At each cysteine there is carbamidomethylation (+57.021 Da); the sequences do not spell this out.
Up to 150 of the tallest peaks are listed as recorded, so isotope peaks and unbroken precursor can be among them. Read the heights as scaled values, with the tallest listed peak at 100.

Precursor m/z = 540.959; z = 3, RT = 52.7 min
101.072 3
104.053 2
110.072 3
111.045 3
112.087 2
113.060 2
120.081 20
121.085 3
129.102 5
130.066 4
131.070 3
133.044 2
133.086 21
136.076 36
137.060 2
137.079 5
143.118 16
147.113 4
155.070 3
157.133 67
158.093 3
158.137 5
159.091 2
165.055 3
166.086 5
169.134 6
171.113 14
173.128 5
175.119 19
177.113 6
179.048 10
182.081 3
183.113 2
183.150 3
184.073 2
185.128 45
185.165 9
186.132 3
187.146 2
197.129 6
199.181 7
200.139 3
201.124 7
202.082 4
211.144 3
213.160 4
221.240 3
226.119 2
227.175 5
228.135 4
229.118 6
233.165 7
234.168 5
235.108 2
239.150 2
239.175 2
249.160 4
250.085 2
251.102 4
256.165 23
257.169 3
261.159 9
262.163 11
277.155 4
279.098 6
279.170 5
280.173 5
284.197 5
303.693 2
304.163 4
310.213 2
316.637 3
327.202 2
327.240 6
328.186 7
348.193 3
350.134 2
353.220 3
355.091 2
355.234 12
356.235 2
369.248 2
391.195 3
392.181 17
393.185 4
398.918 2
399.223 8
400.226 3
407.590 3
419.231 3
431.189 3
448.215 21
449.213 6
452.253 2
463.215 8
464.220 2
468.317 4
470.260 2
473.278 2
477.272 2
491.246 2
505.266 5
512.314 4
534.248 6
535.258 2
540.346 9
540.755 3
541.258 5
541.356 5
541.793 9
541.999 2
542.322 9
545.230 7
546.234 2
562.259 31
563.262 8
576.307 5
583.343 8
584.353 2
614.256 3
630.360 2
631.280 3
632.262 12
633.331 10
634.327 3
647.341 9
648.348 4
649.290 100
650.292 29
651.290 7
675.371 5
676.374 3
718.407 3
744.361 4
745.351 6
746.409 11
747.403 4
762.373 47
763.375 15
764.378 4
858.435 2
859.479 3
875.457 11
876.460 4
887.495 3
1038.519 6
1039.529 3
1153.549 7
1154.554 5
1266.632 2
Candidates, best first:
1. ALAVIDYLISNGSER - 99%
Formula: C71H117N19O24; Calculated mass: 1619.8519 Da; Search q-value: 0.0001; Neutral mass: 1619.855 Da
Fragment assignments: immonium R-NH3 = 112.087 | immonium Y = 136.076 | immonium Y 13C = 137.079 | AV-CO internal = 143.118 | a2 = 157.133 | y1-NH3 = 158.093 | a2 13C = 158.137 | AV internal = 171.113 | IS-CO internal = 173.128 | y1 = 175.119 | IS-H2O internal = 183.113 | SN-H2O internal = 184.073 | b2 = 185.128 | VI-CO internal = 185.165 | b2 13C = 186.132 | LI-CO internal = 199.181 | IS internal = 201.124 | SN internal = 202.082 | VI internal = 213.160 | LI internal = 227.175 | ID internal = 229.118 | YL-CO internal = 249.160 | DY-CO internal = 251.102 | b3 = 256.165 | b3 13C = 257.169 | YL internal = 277.155 | DY internal = 279.098 | LAV internal = 284.197 | y2 = 304.163 | y6-NH3++ = 316.637 | a4 = 327.240 | VID internal = 328.186 | b4 = 355.234 | b4 13C = 356.235 | y3 = 391.195 | IDY internal = 392.181 | IDY internal 13C = 393.185 | AVID internal = 399.223 | AVID internal 13C = 400.226 | y4-NH3 = 431.189 | y4 = 448.215 | b5 = 468.317 | YLIS internal = 477.272 | IDYL internal = 505.266 | y5-NH3 = 545.230 | y5-NH3 13C = 546.234 | y5 = 562.259 | y5 13C = 563.262 | b6 = 583.343 | y6-H2O = 631.280 | y6-NH3 = 632.262 | y6 = 649.290 | y6 13C = 650.292 | y6 13C2 = 651.290 | y7-H2O = 744.361 | y7-NH3 = 745.351 | b7 = 746.409 | y7 = 762.373 | y7 13C = 763.375 | y7 13C2 = 764.378 | y8-NH3 = 858.435 | y8 = 875.457 | y8 13C = 876.460 | y9 = 1038.519 | y9 13C = 1039.529 | y10 = 1153.549 | y10 13C = 1154.554 | y11 = 1266.632

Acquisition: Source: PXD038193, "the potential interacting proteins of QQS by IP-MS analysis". Taxonomy: Arabidopsis thaliana. Recorded for this sample: material: anthers; time: flower stage 12-15; genotype: QQS overexpression (35S:QQS-Flag); extract: anti-FLAG immunoprecipitation. The sample was digested using trypsin. Acquired on LTQ with HCD.